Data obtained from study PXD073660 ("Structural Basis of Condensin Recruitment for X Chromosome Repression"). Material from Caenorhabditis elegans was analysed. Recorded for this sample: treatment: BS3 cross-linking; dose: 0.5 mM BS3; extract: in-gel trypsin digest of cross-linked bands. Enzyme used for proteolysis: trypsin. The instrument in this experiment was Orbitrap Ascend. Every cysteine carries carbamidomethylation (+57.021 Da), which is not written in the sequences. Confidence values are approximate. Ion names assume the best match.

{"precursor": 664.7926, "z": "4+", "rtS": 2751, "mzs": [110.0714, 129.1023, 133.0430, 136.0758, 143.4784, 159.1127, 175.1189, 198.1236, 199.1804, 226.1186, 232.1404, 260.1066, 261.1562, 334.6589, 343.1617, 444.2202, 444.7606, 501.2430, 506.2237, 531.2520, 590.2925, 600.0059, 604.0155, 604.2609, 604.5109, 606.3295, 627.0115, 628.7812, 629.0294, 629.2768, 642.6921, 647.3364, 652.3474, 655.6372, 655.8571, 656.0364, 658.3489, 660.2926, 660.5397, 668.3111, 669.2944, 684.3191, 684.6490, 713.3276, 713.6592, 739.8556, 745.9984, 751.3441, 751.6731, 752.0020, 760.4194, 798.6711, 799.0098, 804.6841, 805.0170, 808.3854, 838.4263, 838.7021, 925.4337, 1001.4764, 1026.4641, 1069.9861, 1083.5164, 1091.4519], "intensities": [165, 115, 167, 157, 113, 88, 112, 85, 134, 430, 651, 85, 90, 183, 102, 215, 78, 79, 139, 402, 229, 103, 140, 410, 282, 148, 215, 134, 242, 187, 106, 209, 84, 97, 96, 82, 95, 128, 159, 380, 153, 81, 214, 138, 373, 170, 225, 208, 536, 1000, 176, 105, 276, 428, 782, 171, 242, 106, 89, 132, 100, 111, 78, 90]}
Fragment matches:
* 175.1189 = y1
* 232.1404 = y2
* 444.2202 = y4
* 531.2520 = y5
* 668.3111 = y6
* 334.6589 = y6^2+
* 1001.4764 = y9
* 501.2430 = y9^2+
* 739.8556 = y13^2+
* 808.3854 = y14^2+
* 925.4337 = y16^2+
* 655.6372 = y17^3+
* 1026.4641 = y18^2+
* 684.6490 = y18^3+
* 1069.9861 = y19^2+
* 713.6592 = y19^3+
* 751.6731 = y20^3+
* 805.0170 = y21^3+
* 604.0155 = y21^4+
* 628.7812 = y22^4+
* 226.1186 = b3-H2O
* 660.2926 = precursor-H2O^4+
* 660.5397 = precursor-NH3^4+
* 260.1066 = int(VC)
* 110.0714 = imm(H)
* 133.0430 = imm(C(cam))
* 136.0758 = imm(Y)
* 629.0294 = y22^4+ isotope
* 629.2768 = y22^4+ 2nd isotope
* 752.0020 = y20^3+ isotope
Candidate sequences:
#1 GSVCNSSN(+0.98)SFHSLNYYGIHSPDGR, strong, 90%
#2 GSVCN(+0.98)SSNSFHSLNYYGIHSPDGR, very weak, 5%
Molecular formula: C112H162N34O40S; Theoretical neutral mass: 2655.1408 Da; Mass error: +0.2 ppm; Share of listed intensity explained: 59%; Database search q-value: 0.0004